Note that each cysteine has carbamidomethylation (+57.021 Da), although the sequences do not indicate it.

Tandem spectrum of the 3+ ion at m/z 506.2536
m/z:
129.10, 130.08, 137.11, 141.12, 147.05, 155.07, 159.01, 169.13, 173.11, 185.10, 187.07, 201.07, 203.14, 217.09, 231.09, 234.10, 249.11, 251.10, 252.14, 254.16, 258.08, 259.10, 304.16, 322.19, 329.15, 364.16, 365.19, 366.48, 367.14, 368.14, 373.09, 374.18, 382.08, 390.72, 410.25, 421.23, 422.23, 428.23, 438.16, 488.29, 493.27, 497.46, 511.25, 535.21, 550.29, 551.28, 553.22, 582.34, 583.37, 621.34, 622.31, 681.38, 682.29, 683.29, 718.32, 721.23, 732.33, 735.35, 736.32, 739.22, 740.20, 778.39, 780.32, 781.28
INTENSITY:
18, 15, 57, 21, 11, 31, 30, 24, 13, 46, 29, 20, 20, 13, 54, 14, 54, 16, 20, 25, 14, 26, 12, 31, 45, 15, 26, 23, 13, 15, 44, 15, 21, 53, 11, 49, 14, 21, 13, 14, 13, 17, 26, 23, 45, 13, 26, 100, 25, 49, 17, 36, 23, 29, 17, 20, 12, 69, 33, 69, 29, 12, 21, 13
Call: GEDK(+8.01)DEGPVAEQVK(+8.01) [firm]
Mods: a heavy SILAC label on K4 and a heavy SILAC label on K14
Formula: C50[13C]12H101N13[15N]4O26
Theoretical neutral mass: 1515.7388 Da
Intensity explained: 33%
Backbone bonds with an ion: 9 of 13
Source protein: Ataxin-2-like protein (ATXN2L, Q8WWM7)
Residues: 642-655
Protein's organism: Homo sapiens
Neutral mass: 1515.739 Da
Residues whose order the peaks leave open: G1-E2, D3-K4, E6-G7, E11-Q12
Peaks accounted for:
ion	m/z
y1-H2O	137.11
y1	155.07
a2	159.01
b2	187.07
y2	254.16
y3-NH3	365.19
b4	438.16
y4-H2O	493.27
y4	511.25
b5-H2O	535.21
b5	553.22
y5	582.34
y5 13C	583.37
y6	681.38
b7	739.22
b7 13C	740.20
y7	778.39

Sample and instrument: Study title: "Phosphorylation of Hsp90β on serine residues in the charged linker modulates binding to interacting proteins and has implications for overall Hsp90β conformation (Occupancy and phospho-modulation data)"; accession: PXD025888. Biological source: Homo sapiens. The peptides were measured on Orbitrap Fusion. Fragment m/z values are accurate only to about 0.5.